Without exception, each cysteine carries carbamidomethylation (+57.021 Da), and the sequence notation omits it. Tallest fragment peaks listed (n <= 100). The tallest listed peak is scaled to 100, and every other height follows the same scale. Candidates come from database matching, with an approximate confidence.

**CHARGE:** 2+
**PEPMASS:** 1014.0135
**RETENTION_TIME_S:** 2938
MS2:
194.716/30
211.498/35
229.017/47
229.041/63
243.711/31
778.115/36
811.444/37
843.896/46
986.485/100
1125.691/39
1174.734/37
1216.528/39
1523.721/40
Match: KIVYGHLDDPASQEIERG
Certainty: 0.60
Fragment annotation: y(9) at 986.485 | y(15)^2 at 843.896 | y(14) at 1523.721 | y(11) at 1216.528

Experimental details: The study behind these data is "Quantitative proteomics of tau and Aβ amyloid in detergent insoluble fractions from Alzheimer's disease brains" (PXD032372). The sample analysed here came from Homo sapiens. Conditions of this sample: material: frontal cortex; clinical group: Alzheimer's disease. The digesting enzyme was Lys-N. Fragmentation: HCD; instrument: Orbitrap Eclipse.